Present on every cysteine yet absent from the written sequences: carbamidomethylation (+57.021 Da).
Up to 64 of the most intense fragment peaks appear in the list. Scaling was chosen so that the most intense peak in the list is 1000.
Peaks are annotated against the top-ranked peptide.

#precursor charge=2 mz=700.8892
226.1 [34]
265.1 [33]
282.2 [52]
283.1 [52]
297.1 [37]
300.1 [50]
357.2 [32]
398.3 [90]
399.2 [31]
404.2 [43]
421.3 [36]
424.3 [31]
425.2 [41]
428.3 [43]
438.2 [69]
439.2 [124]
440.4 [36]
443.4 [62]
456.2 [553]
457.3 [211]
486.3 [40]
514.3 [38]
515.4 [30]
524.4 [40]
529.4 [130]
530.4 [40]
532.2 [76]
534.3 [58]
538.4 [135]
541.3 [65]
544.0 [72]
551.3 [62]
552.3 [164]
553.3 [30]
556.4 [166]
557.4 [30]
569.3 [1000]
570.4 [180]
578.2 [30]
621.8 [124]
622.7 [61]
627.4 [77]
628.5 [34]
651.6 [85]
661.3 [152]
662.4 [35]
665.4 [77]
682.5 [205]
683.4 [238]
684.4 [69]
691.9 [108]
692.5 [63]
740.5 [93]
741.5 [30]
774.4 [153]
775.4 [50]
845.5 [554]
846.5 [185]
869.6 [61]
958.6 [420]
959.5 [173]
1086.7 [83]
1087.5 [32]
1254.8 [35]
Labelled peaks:
b3-H2O 226.1
b4-H2O 297.1
y4 404.2
b5-H2O 425.2
b5 443.4
y5-H2O 514.3
y5 532.2
b6-H2O 538.4
y10²⁺ 544.0
b6 556.4
b6 13C 557.4
b7 627.4
b7 13C 628.5
y13²⁺ 651.6
y6 661.3
y6 13C 662.4
parent-H2O²⁺ 691.9
b8 740.5
b8 13C 741.5
y7 774.4
y7 13C 775.4
y8 845.5
y8 13C 846.5
b9 869.6
y9 958.6
y9 13C 959.5
y10 1086.7
y10 13C 1087.5
b13 1254.8
Peptide call: VGSAKIAIEQAGEK
Confidence: 0.99
Alternatives: n/a
Chemical formula: C60H105N17O21
Precursor error: -2.3 ppm
Intensity explained: 43%
Protein: Bifunctional purine biosynthesis protein PurH (purH, P12048)
Protein positions: 437-450
Precursor neutral mass: 1399.764 Da
Residues whose order the peaks leave open: G2-A4, A11-E13

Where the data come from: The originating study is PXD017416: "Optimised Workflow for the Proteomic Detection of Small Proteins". The sample originates from Bacillus subtilis subsp. subtilis str. 168. Conditions of this sample: strain: 168 trp+; material: cells (intracellular proteins); extract: Arg-C digest; method: LTQ Orbitrap Elite, CID. MS2 fragmentation method: CID. Fragment tolerance: 0.5 m/z.